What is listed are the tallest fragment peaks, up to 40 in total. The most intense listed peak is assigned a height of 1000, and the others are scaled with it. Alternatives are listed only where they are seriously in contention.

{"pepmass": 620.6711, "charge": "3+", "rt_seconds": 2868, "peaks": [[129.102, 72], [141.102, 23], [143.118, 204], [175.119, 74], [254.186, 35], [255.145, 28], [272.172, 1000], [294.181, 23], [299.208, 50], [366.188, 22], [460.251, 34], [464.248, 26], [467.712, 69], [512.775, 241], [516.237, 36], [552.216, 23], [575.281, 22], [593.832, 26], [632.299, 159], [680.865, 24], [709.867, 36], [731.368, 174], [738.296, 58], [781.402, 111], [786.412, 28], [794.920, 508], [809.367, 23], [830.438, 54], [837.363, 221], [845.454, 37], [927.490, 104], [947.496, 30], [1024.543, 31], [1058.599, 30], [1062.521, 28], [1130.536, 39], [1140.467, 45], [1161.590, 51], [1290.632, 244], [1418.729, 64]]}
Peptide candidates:
#1 [+57.0215]-LKEVDRIFQSSIDPR | favoured
#2 LK[+57.0215]EVDRIFQSSIDPR | outside chance
These differ only in where the modification sits.
Protein: Mitotic chromosome and X-chromosome-associated protein mix-1 (mix-1, Q09591)
Organism: Caenorhabditis elegans
Fragment assignments (best match): 141.102 b2-H2O++, 143.118 a1, 175.119 y1, 255.145 y2-NH3, 272.172 y2, 299.208 b2, 593.832 b9++, 680.865 b11++, 781.402 y13++, 786.412 b13-NH3++, 794.920 b13++, 845.454 y14++, 1058.599 b8

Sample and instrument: In terms of species, the sample is from Caenorhabditis elegans. The study asks how the C. elegans dosage compensation condensin IDC is recruited to the X chromosomes and identifies SDC-3 as an adaptor binding the DPY-27 elbow. Purified recombinant condensin IDC subcomplexes and SDC-3 fragments were cross-linked with BS3 and analysed by cross-linking mass spectrometry to support cryo-EM structural modelling. Sample details: treatment: BS3 cross-linking; dose: 0.5 mM BS3; extract: in-gel trypsin digest of cross-linked bands. Digestion: trypsin. Instrument: Orbitrap Ascend.